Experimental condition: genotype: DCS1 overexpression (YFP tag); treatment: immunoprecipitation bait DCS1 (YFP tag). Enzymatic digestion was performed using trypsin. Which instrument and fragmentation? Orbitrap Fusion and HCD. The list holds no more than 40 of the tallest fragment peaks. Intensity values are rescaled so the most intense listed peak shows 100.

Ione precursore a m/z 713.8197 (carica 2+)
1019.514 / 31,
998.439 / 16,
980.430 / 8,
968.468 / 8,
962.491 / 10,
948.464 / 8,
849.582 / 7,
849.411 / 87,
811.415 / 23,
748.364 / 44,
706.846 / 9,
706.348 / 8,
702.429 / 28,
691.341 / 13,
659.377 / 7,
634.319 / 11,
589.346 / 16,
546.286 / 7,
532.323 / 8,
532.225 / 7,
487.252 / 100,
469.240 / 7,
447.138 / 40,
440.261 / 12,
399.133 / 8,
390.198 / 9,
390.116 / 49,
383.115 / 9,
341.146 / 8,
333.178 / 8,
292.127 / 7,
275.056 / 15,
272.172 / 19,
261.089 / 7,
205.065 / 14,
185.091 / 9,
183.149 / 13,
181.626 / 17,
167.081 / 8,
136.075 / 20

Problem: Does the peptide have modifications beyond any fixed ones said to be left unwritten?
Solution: Yes, modified as follows: oxidation on M3.

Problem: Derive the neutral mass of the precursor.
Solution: 1425.625 Da, found by subtracting 1.00728 from the m/z and multiplying the difference by 2.

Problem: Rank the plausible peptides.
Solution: EMM(ox)GLTGGFPGGEK
Confidence: 0.98

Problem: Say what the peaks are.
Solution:
| m/z | ion |
|---|---|
| 205.065 | int(M(ox)G) |
| 261.089 | b(2) |
| 333.178 | y(3) |
| 341.146 | int(PGGE) |
| 390.116 | b(3)-H2O |
| 390.198 | y(4) |
| 447.138 | b(4)-H2O |
| 469.240 | y(5)-H2O |
| 487.252 | y(5) |
| 634.319 | y(6) |
| 691.341 | y(7) |
| 748.364 | y(8) |
| 849.411 | y(9) |
| 962.491 | y(10) |
| 1019.514 | y(11) |

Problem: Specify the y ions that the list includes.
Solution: y3, y4, y5, y6, y7, y8, y9, y10 and y11.

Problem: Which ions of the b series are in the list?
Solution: b2.

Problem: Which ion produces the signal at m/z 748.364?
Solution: m/z 748.364 is labelled y(8), which refers to the last 8 residues (GGFPGGEK), charge 1+.